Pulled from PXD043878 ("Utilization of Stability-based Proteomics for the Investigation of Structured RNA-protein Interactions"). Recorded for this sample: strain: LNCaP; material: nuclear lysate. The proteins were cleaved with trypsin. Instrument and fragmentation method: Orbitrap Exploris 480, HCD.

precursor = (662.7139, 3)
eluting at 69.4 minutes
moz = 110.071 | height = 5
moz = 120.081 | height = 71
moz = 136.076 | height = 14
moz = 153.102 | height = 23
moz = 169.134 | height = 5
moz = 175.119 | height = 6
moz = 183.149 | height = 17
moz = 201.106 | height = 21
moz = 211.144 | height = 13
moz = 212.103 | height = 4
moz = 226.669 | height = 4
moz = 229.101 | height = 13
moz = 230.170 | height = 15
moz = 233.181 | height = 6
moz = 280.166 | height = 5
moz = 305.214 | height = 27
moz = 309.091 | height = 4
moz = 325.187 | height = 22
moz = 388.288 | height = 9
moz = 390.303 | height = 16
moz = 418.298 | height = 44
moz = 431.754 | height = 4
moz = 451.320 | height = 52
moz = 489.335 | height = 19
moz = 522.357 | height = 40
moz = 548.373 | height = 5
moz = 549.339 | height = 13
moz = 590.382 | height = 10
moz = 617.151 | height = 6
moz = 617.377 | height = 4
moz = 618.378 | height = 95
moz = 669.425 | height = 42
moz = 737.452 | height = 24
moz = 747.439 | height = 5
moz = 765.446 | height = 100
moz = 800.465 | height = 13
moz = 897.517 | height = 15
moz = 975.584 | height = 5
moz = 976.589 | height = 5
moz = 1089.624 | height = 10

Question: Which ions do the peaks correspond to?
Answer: y1 +K[TMTpro] (451.320) | y2 +A (522.357) | y3 +F (669.425) | y4 +M (800.465) | y5 +P (897.517) | b1 +[TMTpro]-I (418.298) | b2 +A (489.335) | b3 +E (618.378) | b4 +F (765.446) | b6 +PL (975.584) | b7 +N (1089.624) | b4-H2O (747.439) | a1 (390.303) | a3 (590.382) | a4 (737.452) | internal PL-CO (183.149) | internal PM-CO (201.106) | internal PL (211.144) | internal NP (212.103) | internal PM (229.101) | internal PLN (325.187) | imm. F (120.081) | cleaved tag (305.214) | b6 M+1 (976.589)

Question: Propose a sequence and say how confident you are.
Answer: [TMTpro]-IAEFPLNPMFAK[TMTpro]
Confidence: 0.99

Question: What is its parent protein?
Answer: Probable ATP-dependent RNA helicase DHX35 (DHX35, Q9H5Z1), residues 483 to 494.

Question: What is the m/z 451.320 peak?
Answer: The peak at m/z 451.320 is the ion y1, which here means the last residue (K), charge 1+.

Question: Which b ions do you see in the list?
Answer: b1, b2, b3, b4, b6 and b7.

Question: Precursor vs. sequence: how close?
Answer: The m/z calculates to 662.7175, so the error is -5.4 ppm.